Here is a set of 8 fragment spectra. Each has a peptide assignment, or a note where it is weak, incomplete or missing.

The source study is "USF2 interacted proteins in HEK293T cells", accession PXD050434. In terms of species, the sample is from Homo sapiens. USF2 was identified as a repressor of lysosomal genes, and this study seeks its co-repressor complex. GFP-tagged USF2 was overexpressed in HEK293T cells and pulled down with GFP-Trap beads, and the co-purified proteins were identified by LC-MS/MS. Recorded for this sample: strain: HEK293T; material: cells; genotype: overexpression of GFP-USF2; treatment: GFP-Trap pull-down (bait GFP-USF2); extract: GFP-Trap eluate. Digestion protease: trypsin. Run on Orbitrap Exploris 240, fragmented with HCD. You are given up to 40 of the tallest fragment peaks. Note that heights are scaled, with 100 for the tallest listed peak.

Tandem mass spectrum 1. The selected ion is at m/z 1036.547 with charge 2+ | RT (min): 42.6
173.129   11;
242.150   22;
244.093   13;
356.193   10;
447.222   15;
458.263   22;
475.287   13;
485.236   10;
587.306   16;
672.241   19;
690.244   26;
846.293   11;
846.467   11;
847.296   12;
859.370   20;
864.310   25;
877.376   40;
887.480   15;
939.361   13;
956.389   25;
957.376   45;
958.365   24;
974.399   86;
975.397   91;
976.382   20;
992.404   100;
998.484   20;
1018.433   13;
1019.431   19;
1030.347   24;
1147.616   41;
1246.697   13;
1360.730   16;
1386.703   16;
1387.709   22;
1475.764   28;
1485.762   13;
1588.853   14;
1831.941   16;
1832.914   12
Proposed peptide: SLKEEVGEEAIVELVENGK
Posterior probability: 70%
Peak labels:
173.129   11 <a2>;
242.150   22 <?>;
244.093   13 <?>;
356.193   10 <?>;
447.222   15 <y4>;
458.263   22 <b4>;
475.287   13 <?>;
485.236   10 <?>;
587.306   16 <b5>;
672.241   19 <?>;
690.244   26 <?>;
846.293   11 <?>;
846.467   11 <?>;
847.296   12 <?>;
859.370   20 <?>;
864.310   25 <?>;
877.376   40 <?>;
887.480   15 <y8>;
939.361   13 <?>;
956.389   25 <?>;
957.376   45 <?>;
958.365   24 <?>;
974.399   86 <?>;
975.397   91 <?>;
976.382   20 <?>;
992.404   100 <?>;
998.484   20 <?>;
1018.433   13 <?>;
1019.431   19 <?>;
1030.347   24 <?>;
1147.616   41 <?>;
1246.697   13 <?>;
1360.730   16 <?>;
1386.703   16 <y13>;
1387.709   22 <y13 isotope>;
1475.764   28 <?>;
1485.762   13 <y14>;
1588.853   14 <?>;
1831.941   16 <?>;
1832.914   12 <?>

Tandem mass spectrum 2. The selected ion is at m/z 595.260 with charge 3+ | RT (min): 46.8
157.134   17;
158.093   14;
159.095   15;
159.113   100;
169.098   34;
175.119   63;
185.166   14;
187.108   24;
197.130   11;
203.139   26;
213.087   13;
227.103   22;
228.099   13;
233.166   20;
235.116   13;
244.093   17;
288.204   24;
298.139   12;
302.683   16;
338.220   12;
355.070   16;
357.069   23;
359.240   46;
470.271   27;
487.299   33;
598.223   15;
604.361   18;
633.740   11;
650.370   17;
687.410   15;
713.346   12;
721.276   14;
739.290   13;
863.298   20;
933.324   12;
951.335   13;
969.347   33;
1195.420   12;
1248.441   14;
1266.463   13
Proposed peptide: SSASAPDVDDPEAFPALA + an aluminium ion in place of three protons (+23.958 Da) (site open)
Posterior probability: 40%
Peak labels:
157.134   17 <?>;
158.093   14 <?>;
159.095   15 <?>;
159.113   100 <?>;
169.098   34 <?>;
175.119   63 <?>;
185.166   14 <?>;
187.108   24 <?>;
197.130   11 <?>;
203.139   26 <y2>;
213.087   13 <?>;
227.103   22 <?>;
228.099   13 <b3-H2O>;
233.166   20 <?>;
235.116   13 <?>;
244.093   17 <?>;
288.204   24 <?>;
298.139   12 <?>;
302.683   16 <?>;
338.220   12 <?>;
355.070   16 <?>;
357.069   23 <?>;
359.240   46 <?>;
470.271   27 <?>;
487.299   33 <?>;
598.223   15 <?>;
604.361   18 <?>;
633.740   11 <?>;
650.370   17 <?>;
687.410   15 <?>;
713.346   12 <?>;
721.276   14 <b8-H2O>;
739.290   13 <b8>;
863.298   20 <?>;
933.324   12 <?>;
951.335   13 <b10-H2O>;
969.347   33 <b10>;
1195.420   12 <b12>;
1248.441   14 <b13-H2O>;
1266.463   13 <b13>

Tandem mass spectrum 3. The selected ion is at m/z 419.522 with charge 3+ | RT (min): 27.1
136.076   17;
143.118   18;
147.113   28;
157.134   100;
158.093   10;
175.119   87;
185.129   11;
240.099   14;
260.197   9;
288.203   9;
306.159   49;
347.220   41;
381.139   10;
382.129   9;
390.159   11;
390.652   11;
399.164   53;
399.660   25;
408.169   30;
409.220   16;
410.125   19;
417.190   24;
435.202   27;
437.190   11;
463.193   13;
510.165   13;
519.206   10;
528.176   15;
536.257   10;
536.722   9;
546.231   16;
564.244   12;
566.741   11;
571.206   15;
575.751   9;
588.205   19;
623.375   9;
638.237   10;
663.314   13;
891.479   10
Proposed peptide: ALEQQVEEMR + an aluminium ion in place of three protons (+23.958 Da) (site open)
Posterior probability: 90%
Peak labels:
136.076   17 <?>;
143.118   18 <?>;
147.113   28 <?>;
157.134   100 <a2>;
158.093   10 <y1-NH3>;
175.119   87 <y1>;
185.129   11 <b2>;
240.099   14 <?>;
260.197   9 <?>;
288.203   9 <?>;
306.159   49 <y2>;
347.220   41 <?>;
381.139   10 <?>;
382.129   9 <?>;
390.159   11 <?>;
390.652   11 <?>;
399.164   53 <y6-H2O++>;
399.660   25 <y6-NH3++>;
408.169   30 <y6++>;
409.220   16 <?>;
410.125   19 <?>;
417.190   24 <y3-H2O>;
435.202   27 <y3>;
437.190   11 <?>;
463.193   13 <y7-H2O++>;
510.165   13 <?>;
519.206   10 <?>;
528.176   15 <?>;
536.257   10 <?>;
536.722   9 <y8++>;
546.231   16 <?>;
564.244   12 <?>;
566.741   11 <?>;
571.206   15 <?>;
575.751   9 <?>;
588.205   19 <y4>;
623.375   9 <?>;
638.237   10 <?>;
663.314   13 <?>;
891.479   10 <?>

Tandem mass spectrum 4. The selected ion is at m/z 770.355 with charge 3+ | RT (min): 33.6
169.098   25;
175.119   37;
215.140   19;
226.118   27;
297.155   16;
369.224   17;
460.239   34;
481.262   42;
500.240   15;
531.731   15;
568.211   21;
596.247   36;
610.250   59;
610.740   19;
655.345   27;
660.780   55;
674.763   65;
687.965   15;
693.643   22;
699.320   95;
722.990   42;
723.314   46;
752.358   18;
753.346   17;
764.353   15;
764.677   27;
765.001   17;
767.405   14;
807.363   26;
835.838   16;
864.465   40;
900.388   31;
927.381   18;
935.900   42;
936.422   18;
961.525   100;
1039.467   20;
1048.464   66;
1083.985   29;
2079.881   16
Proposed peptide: AAAPQAWAGPMEEPPQAQAPPR with a calcium ion in place of two protons (+37.947 Da); the site is not settled
Posterior probability: 40%
Peak labels:
169.098   25 <?>;
175.119   37 <y1>;
215.140   19 <?>;
226.118   27 <int AGP>;
297.155   16 <int APQ>;
369.224   17 <y3>;
460.239   34 <?>;
481.262   42 <y9++>;
500.240   15 <?>;
531.731   15 <?>;
568.211   21 <?>;
596.247   36 <?>;
610.250   59 <?>;
610.740   19 <?>;
655.345   27 <?>;
660.780   55 <?>;
674.763   65 <?>;
687.965   15 <?>;
693.643   22 <?>;
699.320   95 <?>;
722.990   42 <y20+++>;
723.314   46 <?>;
752.358   18 <?>;
753.346   17 <?>;
764.353   15 <precursor-H2O+++>;
764.677   27 <precursor-NH3+++>;
765.001   17 <?>;
767.405   14 <y7>;
807.363   26 <y15++>;
835.838   16 <?>;
864.465   40 <y8>;
900.388   31 <y16++>;
927.381   18 <?>;
935.900   42 <y17++>;
936.422   18 <?>;
961.525   100 <y9>;
1039.467   20 <y19-H2O++>;
1048.464   66 <y19++>;
1083.985   29 <y20++>;
2079.881   16 <?>

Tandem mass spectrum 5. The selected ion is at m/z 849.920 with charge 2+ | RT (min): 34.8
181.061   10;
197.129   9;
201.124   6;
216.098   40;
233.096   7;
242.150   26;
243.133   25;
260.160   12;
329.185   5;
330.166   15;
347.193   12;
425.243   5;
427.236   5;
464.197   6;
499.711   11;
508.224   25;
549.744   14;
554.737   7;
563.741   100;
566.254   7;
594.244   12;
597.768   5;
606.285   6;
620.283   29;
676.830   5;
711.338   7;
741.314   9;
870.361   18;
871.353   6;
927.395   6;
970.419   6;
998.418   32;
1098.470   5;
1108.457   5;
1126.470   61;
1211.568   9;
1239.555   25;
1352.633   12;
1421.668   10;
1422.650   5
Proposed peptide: MTSHHFEGAQILSQL
Posterior probability: 99%
Peak labels:
181.061   10 <?>;
197.129   9 <?>;
201.124   6 <int LS>;
216.098   40 <int SQ>;
233.096   7 <b2>;
242.150   26 <y2-H2O>;
243.133   25 <y2-NH3>;
260.160   12 <y2>;
329.185   5 <y3-H2O>;
330.166   15 <y3-NH3>;
347.193   12 <y3>;
425.243   5 <?>;
427.236   5 <?>;
464.197   6 <b8++>;
499.711   11 <b9++>;
508.224   25 <?>;
549.744   14 <?>;
554.737   7 <b10-H2O++>;
563.741   100 <b10++>;
566.254   7 <a5>;
594.244   12 <b5>;
597.768   5 <?>;
606.285   6 <?>;
620.283   29 <b11++>;
676.830   5 <b12++>;
711.338   7 <b13-H2O++>;
741.314   9 <b6>;
870.361   18 <b7>;
871.353   6 <?>;
927.395   6 <?>;
970.419   6 <a9>;
998.418   32 <b9>;
1098.470   5 <?>;
1108.457   5 <b10-H2O>;
1126.470   61 <b10>;
1211.568   9 <a11>;
1239.555   25 <b11>;
1352.633   12 <b12>;
1421.668   10 <b13-H2O>;
1422.650   5 <b13-NH3>

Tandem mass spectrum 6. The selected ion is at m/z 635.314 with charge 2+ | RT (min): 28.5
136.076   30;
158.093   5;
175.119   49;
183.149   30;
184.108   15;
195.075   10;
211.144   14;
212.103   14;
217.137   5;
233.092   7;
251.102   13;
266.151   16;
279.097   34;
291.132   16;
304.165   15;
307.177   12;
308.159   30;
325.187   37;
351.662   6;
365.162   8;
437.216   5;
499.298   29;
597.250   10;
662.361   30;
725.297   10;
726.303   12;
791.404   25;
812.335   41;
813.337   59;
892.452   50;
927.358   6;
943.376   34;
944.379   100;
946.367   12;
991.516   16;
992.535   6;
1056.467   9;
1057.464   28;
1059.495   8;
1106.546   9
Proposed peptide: YDVTEYPVQR
Posterior probability: 90%
Peak labels:
136.076   30 <imm. Y>;
158.093   5 <y1-NH3>;
175.119   49 <y1>;
183.149   30 <?>;
184.108   15 <?>;
195.075   10 <?>;
211.144   14 <?>;
212.103   14 <?>;
217.137   5 <?>;
233.092   7 <?>;
251.102   13 <a2>;
266.151   16 <?>;
279.097   34 <b2>;
291.132   16 <?>;
304.165   15 <?>;
307.177   12 <?>;
308.159   30 <?>;
325.187   37 <int PVQ>;
351.662   6 <?>;
365.162   8 <?>;
437.216   5 <?>;
499.298   29 <y4>;
597.250   10 <?>;
662.361   30 <y5>;
725.297   10 <?>;
726.303   12 <?>;
791.404   25 <y6>;
812.335   41 <?>;
813.337   59 <?>;
892.452   50 <y7>;
927.358   6 <?>;
943.376   34 <?>;
944.379   100 <?>;
946.367   12 <?>;
991.516   16 <y8>;
992.535   6 <?>;
1056.467   9 <?>;
1057.464   28 <?>;
1059.495   8 <?>;
1106.546   9 <y9>

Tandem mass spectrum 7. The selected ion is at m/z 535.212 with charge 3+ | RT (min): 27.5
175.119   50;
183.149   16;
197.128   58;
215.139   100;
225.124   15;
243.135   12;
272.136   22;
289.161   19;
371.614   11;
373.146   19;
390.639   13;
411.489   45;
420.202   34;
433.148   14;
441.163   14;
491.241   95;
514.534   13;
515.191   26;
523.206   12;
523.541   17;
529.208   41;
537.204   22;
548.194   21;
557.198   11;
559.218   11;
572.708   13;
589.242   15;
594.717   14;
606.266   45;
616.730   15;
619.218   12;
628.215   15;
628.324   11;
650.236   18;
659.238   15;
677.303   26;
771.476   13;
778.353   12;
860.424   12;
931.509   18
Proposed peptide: ELEDATETADAMNR, carrying a calcium ion in place of two protons (+37.947 Da) at an undetermined site
Posterior probability: 90%
Peak labels:
175.119   50 <y1>;
183.149   16 <?>;
197.128   58 <?>;
215.139   100 <a2>;
225.124   15 <b2-H2O>;
243.135   12 <b2>;
272.136   22 <y2-NH3>;
289.161   19 <y2>;
371.614   11 <?>;
373.146   19 <?>;
390.639   13 <?>;
411.489   45 <y11+++>;
420.202   34 <y3>;
433.148   14 <?>;
441.163   14 <?>;
491.241   95 <y4>;
514.534   13 <?>;
515.191   26 <y9-NH3++>;
523.206   12 <?>;
523.541   17 <?>;
529.208   41 <precursor-H2O+++>;
537.204   22 <?>;
548.194   21 <?>;
557.198   11 <?>;
559.218   11 <y10++>;
572.708   13 <?>;
589.242   15 <y5-NH3>;
594.717   14 <?>;
606.266   45 <y5>;
616.730   15 <y11++>;
619.218   12 <?>;
628.215   15 <?>;
628.324   11 <?>;
650.236   18 <?>;
659.238   15 <?>;
677.303   26 <y6>;
771.476   13 <?>;
778.353   12 <y7>;
860.424   12 <?>;
931.509   18 <?>

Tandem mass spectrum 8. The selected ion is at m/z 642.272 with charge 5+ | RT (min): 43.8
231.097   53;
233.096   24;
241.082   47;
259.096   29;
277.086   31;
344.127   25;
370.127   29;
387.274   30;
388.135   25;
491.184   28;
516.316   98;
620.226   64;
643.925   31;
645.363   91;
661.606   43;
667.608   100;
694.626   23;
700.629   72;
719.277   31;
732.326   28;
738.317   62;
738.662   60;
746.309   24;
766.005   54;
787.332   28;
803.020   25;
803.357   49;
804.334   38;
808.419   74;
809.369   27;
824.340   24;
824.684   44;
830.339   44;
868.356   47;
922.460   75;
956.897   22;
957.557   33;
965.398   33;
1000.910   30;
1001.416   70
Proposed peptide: MTEEEVEM[+15.9949]LVAGHEDSNGC[+57.0215]INYEELVR, carrying a calcium ion in place of two protons (+37.947 Da) at an undetermined site
Posterior probability: 90%
Peak labels:
231.097   53 <int TE>;
233.096   24 <b2>;
241.082   47 <?>;
259.096   29 <?>;
277.086   31 <int EM[+15.9949]>;
344.127   25 <b3-H2O>;
370.127   29 <int EEE-H2O>;
387.274   30 <y3>;
388.135   25 <int EEE>;
491.184   28 <b4>;
516.316   98 <y4>;
620.226   64 <b5>;
643.925   31 <y16+++>;
645.363   91 <y5>;
661.606   43 <?>;
667.608   100 <y17+++>;
694.626   23 <?>;
700.629   72 <y18+++>;
719.277   31 <b6>;
732.326   28 <?>;
738.317   62 <y19+++>;
738.662   60 <?>;
746.309   24 <?>;
766.005   54 <?>;
787.332   28 <y20+++>;
803.020   25 <?>;
803.357   49 <?>;
804.334   38 <?>;
808.419   74 <y6>;
809.369   27 <?>;
824.340   24 <?>;
824.684   44 <?>;
830.339   44 <y21+++>;
868.356   47 <y14++>;
922.460   75 <y7>;
956.897   22 <?>;
957.557   33 <?>;
965.398   33 <y16++>;
1000.910   30 <y17++>;
1001.416   70 <y17++ isotope>